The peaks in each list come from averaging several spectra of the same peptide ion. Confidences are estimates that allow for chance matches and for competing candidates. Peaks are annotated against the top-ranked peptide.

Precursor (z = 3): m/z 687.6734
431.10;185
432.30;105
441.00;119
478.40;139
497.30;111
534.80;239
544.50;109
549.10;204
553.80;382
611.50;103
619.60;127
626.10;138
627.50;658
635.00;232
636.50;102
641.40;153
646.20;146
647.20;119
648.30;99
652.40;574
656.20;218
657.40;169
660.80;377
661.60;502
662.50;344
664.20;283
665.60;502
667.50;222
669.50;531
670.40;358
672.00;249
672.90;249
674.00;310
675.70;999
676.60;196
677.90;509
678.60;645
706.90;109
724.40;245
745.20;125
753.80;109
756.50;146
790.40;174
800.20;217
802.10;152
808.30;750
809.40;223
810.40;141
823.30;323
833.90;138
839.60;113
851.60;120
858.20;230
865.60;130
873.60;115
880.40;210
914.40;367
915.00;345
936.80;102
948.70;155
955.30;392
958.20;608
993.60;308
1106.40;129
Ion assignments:
* 549.10 = y5
* 664.20 = y6 +D
* 808.30 = y8 +GS
* 955.30 = y9 +M[+15.9949]
* 534.80 = y10++ +I
* 669.50 = y13++ +VGI
* 823.30 = b8
* 880.40 = b9 +G
* 993.60 = b10 +I
* 497.30 = b10++
* 553.80 = b11++ +I
* 627.50 = b12++ +M[+15.9949]
* 914.40 = b18++
* 958.20 = b19++ +S
* 646.20 = y6-H2O
* 809.40 = y8 isotope
Suggested sequence: DPVESPVVGIIM[+15.9949]GSDSDLSK - 90%
Modifications: oxidation on M12 | Protein match: Phosphoribosylaminoimidazole carboxylase (ade6, P15567) | Species: Schizosaccharomyces pombe | Order not fixed by the main ion series: D1-V7, G13-S14, S16-L18

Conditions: Origin (species): Schizosaccharomyces pombe. Acquired with CID fragmentation. The fragment scans are low resolution (about ±0.5 m/z).